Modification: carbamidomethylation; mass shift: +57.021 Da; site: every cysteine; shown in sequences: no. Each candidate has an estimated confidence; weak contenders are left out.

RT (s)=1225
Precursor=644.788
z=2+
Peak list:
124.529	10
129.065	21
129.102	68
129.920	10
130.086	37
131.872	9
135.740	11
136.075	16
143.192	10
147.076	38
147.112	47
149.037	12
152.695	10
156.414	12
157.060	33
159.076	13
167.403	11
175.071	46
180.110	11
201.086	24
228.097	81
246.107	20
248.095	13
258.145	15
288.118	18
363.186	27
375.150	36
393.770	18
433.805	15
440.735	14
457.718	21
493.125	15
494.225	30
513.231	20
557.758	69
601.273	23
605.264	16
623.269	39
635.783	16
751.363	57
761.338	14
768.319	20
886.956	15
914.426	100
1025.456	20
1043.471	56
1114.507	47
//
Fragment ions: y7 = 914.426, b3-H2O = 228.097, y9++ = 557.758, y1-H2O = 129.102, y6 = 751.363, y8 = 1043.471, y9 = 1114.507, y1 = 147.112, b2 = 175.071, y5 = 623.269, a2 = 147.076, y1-NH3 = 130.086, b4 = 375.150, b2-H2O = 157.060, y4 = 494.225, y3 = 363.186, AE internal = 201.086, y10++ = 601.273, y7++ = 457.718, y8-H2O++ = 513.231, b3 = 246.107, y8-H2O = 1025.456, SAE internal = 288.118, Y immonium = 136.075, precursor-H2O++ = 635.783, y5-H2O = 605.264, y2-H2O = 258.145, SA internal = 159.076
Likeliest peptide: SSAEYKEMSEK, probability 0.99
PTMs: none; Matched intensity: 80%; Cleavages seen: 9 of 10; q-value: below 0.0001; Observed mass: 1287.561 Da

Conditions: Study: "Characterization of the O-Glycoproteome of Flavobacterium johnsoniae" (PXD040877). The sample comes from Flavobacterium johnsoniae UW101. Conditions of this sample: strain: UW101; extract: SDS-PAGE gel bands, trypsin digest. The protease used was trypsin. Acquired on Orbitrap Fusion Lumos.